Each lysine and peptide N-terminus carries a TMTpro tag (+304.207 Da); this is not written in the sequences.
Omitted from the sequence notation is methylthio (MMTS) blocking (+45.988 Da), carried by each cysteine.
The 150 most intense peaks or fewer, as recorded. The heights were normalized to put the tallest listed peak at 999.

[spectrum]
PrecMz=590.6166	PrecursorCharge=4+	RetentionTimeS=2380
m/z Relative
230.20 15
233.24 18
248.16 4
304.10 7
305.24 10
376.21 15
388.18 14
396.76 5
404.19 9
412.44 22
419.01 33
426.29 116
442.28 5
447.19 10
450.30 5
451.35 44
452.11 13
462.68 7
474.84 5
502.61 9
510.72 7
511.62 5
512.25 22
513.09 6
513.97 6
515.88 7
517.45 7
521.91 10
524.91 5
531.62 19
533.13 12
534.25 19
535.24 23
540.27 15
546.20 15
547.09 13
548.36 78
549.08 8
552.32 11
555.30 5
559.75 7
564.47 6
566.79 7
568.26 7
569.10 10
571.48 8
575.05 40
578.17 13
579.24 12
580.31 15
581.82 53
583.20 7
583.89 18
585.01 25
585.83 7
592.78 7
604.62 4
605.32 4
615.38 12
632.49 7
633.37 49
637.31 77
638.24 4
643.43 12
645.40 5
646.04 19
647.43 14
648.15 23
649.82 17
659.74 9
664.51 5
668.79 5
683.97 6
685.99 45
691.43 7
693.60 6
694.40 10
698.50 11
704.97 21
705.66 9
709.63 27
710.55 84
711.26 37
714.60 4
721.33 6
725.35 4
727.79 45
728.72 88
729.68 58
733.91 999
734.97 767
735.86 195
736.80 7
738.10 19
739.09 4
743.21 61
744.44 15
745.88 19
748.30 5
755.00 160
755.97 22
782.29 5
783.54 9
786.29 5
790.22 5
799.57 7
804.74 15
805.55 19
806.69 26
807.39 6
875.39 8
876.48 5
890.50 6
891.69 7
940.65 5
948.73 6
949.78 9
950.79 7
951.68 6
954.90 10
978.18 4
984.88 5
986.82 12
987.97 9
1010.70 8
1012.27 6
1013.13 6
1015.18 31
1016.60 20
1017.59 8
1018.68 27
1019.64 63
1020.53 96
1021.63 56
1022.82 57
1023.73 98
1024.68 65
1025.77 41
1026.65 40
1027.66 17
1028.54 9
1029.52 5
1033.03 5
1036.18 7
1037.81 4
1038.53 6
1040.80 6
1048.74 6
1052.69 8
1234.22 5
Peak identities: 426.29 (b2++); 451.35 (y1); 755.00 (y8++)
Matches:
* NKPLDNKGEK: 0.90
Mods: only the fixed ones
Formula: C80[13C]28H183N19[15N]8O29
Theoretical neutral mass: 2358.4377 Da
Precursor error: -0.2 ppm
Cleavages seen: 2 of 9
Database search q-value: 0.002
From protein: E3 ubiquitin-protein ligase RBBP6 (RBBP6, Q7Z6E9)
Taxon: Homo sapiens
Residues the ladder does not order: N1-K2, P3-E9

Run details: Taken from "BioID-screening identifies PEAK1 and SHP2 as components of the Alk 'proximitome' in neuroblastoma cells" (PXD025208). The sample was sourced from Homo sapiens. Recorded for this sample: strain: neuroblastoma cell line expressing inducible ALK-BirA*; material: cells; extract: streptavidin pull-down of biotinylated proteins. Cleaved with trypsin. Spectra from Orbitrap Fusion Lumos, fragmentation method CID. Expect fragment mass errors of up to 0.5 m/z.